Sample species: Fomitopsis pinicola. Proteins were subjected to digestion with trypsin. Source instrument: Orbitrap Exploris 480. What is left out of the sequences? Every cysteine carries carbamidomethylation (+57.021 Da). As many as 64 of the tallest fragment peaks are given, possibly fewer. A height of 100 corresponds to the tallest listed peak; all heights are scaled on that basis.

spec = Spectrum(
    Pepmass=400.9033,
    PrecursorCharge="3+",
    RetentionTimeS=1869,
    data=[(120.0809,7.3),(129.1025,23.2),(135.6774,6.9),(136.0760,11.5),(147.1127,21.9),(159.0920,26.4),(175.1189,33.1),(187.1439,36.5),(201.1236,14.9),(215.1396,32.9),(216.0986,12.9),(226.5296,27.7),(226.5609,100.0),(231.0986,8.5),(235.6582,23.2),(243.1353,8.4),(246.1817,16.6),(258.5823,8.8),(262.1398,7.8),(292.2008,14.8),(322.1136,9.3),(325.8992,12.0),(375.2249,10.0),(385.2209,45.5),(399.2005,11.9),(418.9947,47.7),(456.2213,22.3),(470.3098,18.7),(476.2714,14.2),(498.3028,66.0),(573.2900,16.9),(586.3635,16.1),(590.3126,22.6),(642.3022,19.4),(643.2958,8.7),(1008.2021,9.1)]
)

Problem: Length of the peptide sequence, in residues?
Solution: It contains 10 residues.

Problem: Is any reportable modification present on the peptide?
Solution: No.

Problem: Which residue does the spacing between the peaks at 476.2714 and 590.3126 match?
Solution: Subtraction gives 114.0412, which matches the residue mass of asparagine (N) (114.0429).

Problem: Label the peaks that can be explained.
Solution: y1 (147.1127), y2 (246.1817), y3 (375.2249), y4 (476.2714), y5 (590.3126), b3 (385.2209), b4 (498.3028), y1-H2O (129.1025), y5-NH3 (573.2900), a4 (470.3098)

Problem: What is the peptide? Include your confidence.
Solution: LRDLINTEVK, 99%